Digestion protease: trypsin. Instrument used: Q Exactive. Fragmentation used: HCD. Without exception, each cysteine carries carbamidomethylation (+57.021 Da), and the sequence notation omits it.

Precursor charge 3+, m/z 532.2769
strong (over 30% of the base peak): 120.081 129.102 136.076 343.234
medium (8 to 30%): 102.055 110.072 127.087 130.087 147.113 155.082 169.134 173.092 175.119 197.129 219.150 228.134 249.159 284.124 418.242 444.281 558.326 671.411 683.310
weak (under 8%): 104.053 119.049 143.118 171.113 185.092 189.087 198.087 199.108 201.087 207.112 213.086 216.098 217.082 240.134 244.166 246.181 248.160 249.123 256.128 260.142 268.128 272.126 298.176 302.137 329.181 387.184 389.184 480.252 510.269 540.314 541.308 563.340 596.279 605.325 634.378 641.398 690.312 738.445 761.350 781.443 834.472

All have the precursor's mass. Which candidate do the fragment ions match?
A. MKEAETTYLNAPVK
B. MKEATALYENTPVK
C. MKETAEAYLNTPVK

C

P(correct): 0.99
Fragment matches:
mz,ion
147.113,y1
246.181,y2
343.234,y3
444.281,y4
558.326,y5
671.411,y6
834.472,y7
260.142,b2
389.184,b3
690.312,b6
761.350,b7
129.102,y1-H2O
130.087,y1-NH3
540.314,y5-H2O
155.082,internal-TA-H2O
169.134,internal-PV-CO
171.113,internal-TP-CO
173.092,internal-TA
197.129,internal-PV
198.087,internal-NT-H2O
199.108,internal-TP
201.087,internal-AE
216.098,internal-NT
228.134,internal-LN
272.126,internal-AEA
298.176,internal-TPV
329.181,internal-LNT
102.055,imm E
104.053,imm M
136.076,imm Y